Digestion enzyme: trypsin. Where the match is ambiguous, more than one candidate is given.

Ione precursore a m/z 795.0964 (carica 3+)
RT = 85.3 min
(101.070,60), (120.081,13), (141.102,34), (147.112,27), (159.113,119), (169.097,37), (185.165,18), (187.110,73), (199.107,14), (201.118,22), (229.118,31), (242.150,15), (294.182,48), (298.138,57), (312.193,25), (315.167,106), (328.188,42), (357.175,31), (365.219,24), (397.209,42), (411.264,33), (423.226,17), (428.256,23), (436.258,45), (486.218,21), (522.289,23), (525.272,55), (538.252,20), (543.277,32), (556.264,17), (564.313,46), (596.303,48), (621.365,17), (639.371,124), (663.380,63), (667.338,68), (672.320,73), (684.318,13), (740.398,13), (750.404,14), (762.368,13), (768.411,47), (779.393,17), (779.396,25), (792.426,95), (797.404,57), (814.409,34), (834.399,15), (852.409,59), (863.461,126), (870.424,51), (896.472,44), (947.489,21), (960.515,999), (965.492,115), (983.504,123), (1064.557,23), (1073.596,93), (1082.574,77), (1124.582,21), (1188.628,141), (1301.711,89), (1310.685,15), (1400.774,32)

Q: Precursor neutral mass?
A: The m/z less the proton mass (1.00728), all multiplied by 3, is 2382.267 Da.

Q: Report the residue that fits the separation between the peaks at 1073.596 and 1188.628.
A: That is a gap of 115.032, so it matches aspartate (D) (residue mass 115.027).

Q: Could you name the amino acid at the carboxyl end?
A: K, that is, lysine.

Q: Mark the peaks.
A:
y1 +K	147.112
y2 +F	294.182
y3 +A	365.219
y4 +A	436.258
y5 +Q	564.313
y6 +V	663.380
y7 +E	792.426
y8 +A	863.461
y9 +P	960.515
y10 +L	1073.596
y11 +D	1188.628
y12 +L	1301.711
y13 +V	1400.774
b2 +SV	187.110
b3 +Q	315.167
b4 +L	428.256
b5 +D	543.277
b6 +E	672.320
b8 +PT	870.424
b9 +L	983.504
b10 +V	1082.574
b12 +LD	1310.685
y8-H2O 2+	423.226
b2-H2O	169.097
b3-NH3	298.138
b5-H2O	525.272
b8-H2O	852.409
b9-H2O	965.492
b10-H2O	1064.557
a2	159.113
int PT	199.107
int LD	229.118
int QL	242.150
int PTL	312.193
int VLD	328.188
int QLD	357.175
int DLPA	397.209
int PTLV	411.264
int QLDE	486.218
int PAEVQA	596.303
int PTLVLD	639.371
Q immonium	101.070
F immonium	120.081

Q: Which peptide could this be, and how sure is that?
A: SVQLDEPTLVLDLPAEVQAAFK (prob. 99%)

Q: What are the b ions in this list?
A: b2, b3, b4, b5, b6, b8, b9, b10 and b12.